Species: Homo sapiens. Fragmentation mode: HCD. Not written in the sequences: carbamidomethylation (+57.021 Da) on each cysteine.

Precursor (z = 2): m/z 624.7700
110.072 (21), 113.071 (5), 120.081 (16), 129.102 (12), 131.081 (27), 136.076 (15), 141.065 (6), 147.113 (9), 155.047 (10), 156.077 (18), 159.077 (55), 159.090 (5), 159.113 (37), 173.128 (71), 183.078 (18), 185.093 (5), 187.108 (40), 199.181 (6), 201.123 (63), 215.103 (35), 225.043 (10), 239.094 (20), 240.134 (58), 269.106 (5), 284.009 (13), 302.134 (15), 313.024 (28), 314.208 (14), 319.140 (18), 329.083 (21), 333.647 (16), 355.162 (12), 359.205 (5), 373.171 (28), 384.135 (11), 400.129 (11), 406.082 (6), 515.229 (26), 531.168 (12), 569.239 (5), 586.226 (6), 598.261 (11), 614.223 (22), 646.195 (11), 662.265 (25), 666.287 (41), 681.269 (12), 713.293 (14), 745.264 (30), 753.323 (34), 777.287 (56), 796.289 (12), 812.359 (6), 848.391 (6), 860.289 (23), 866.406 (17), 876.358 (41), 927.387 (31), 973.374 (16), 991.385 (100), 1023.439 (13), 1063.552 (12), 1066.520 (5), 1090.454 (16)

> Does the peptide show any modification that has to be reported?
Yes. Mods: oxidation on M7.

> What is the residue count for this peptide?
Residues: 11.

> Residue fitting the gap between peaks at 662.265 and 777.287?
The match is aspartate (D): gap 115.022, residue mass 115.027.

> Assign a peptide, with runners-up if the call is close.
ASVDVDM(ox)HMDL
Match confidence: 85%
Next best: ASVDVDMHM(ox)DL, 5%
Too few site-determining ions to place the modification firmly.

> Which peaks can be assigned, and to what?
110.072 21 H immonium
113.071 5 ?
120.081 16 ?
129.102 12 ?
131.081 27 a2
136.076 15 ?
141.065 6 b2-H2O
147.113 9 ?
155.047 10 ?
156.077 18 ?
159.077 55 b2
159.090 5 ?
159.113 37 ?
173.128 71 ?
183.078 18 ?
185.093 5 ?
187.108 40 ?
199.181 6 ?
201.123 63 ?
215.103 35 ?
225.043 10 ?
239.094 20 ?
240.134 58 b3-H2O
269.106 5 ?
284.009 13 ?
302.134 15 int SVD
313.024 28 ?
314.208 14 ?
319.140 18 ?
329.083 21 ?
333.647 16 ?
355.162 12 b4-H2O
359.205 5 ?
373.171 28 b4
384.135 11 int HMD
400.129 11 int DM(ox)H
406.082 6 ?
515.229 26 y4
531.168 12 int DM(ox)HM
569.239 5 ?
586.226 6 ?
598.261 11 y5-CH4SO
614.223 22 ?
646.195 11 ?
662.265 25 y5
666.287 41 ?
681.269 12 ?
713.293 14 y6-CH4SO
745.264 30 ?
753.323 34 ?
777.287 56 y6
796.289 12 ?
812.359 6 y7-CH4SO
848.391 6 ?
860.289 23 ?
866.406 17 ?
876.358 41 y7
927.387 31 y8-CH4SO
973.374 16 y8-H2O
991.385 100 y8
1023.439 13 ?
1063.552 12 ?
1066.520 5 ?
1090.454 16 y9

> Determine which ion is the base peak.
m/z 991.385 corresponds to y8, i.e. the last 8 residues (DVDMHMDL), charge 1+.

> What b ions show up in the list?
b2 and b4.

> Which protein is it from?
Beta,beta-carotene 15,15'-dioxygenase (BCO1, Q9HAY6), residues 503 to 513.